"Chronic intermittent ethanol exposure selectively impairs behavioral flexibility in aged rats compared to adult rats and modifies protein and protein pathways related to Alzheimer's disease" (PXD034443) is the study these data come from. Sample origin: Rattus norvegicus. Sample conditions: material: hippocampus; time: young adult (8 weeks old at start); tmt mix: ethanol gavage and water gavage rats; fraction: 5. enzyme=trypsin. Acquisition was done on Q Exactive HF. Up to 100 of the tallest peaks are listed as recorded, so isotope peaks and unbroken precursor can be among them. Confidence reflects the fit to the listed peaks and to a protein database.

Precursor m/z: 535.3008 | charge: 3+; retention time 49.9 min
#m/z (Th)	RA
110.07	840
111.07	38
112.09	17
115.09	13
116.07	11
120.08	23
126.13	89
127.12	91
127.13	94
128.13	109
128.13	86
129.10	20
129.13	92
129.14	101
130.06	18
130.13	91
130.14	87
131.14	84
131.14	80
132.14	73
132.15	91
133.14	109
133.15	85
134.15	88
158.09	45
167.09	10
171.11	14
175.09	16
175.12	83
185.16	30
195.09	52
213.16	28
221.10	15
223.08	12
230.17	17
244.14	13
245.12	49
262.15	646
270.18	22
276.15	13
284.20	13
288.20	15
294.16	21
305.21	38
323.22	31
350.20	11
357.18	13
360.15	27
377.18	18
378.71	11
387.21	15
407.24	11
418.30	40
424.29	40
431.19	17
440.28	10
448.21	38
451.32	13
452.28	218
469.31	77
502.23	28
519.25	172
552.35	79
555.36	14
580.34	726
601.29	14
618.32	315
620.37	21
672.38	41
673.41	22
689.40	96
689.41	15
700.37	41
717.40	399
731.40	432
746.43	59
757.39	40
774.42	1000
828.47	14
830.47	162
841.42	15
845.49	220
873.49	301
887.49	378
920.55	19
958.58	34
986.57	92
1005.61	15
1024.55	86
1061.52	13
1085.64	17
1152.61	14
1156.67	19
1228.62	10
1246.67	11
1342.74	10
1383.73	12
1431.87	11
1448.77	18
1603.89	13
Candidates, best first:
1. [TMTpro]-FQHGVIVAADSR (almost certain, 99%)
Elemental formula: C65[13C]7H115N19[15N]2O20
Calculated monoisotopic mass: 1602.8803 Da
Mass error: +0.2 ppm
Matched intensity: 94%
Cleavages seen: 11 of 11
From protein: Proteasome subunit beta type-5 (Psmb5, P28075)
Position in protein: 67-78
Organism: Rattus norvegicus
Order not shown by the fragments: none
Assigned peaks: 110.07 = H immonium, 111.07 = H immonium iso1, 112.09 = R-NH3 immonium, 120.08 = F immonium, 126.13 = tag reporter, 127.12 = tag reporter, 127.13 = tag reporter, 128.13 = tag reporter, 128.13 = tag reporter, 129.13 = tag reporter, 129.14 = tag reporter, 130.13 = tag reporter, 130.14 = tag reporter, 131.14 = tag reporter, 131.14 = tag reporter, 132.14 = tag reporter, 132.15 = tag reporter, 133.14 = tag reporter, 133.15 = tag reporter, 134.15 = tag reporter, 158.09 = y1-NH3, 167.09 = internal-HG-CO, 171.11 = internal-VA, 175.12 = y1, 185.16 = internal-VI-CO, 195.09 = internal-HG, 213.16 = internal-VI, 244.14 = y2-H2O, 245.12 = y2-NH3, 262.15 = y2, 270.18 = internal-GVI, 284.20 = internal-IVA, 294.16 = internal-HGV, 305.21 = whole tag, 350.20 = b3-H2O²⁺, 357.18 = internal-VAAD, 360.15 = y3-NH3, 377.18 = y3, 378.71 = b4-H2O²⁺, 407.24 = internal-HGVI, 424.29 = a1, 431.19 = y4-NH3, 448.21 = y4, 452.28 = b1, 502.23 = y5-NH3, 519.25 = y5, 552.35 = a2, 580.34 = b2, 601.29 = y6-NH3, 618.32 = y6, 689.40 = a3, 700.37 = b3-NH3, 717.40 = b3, 731.40 = y7, 746.43 = a4, 757.39 = b4-NH3, 774.42 = b4, 830.47 = y8, 845.49 = a5, 873.49 = b5, 887.49 = y9, 958.58 = a6, 986.57 = b6, 1024.55 = y10, 1085.64 = b7, 1152.61 = y11, 1156.67 = b8, 1342.74 = b10, 1603.89 = parent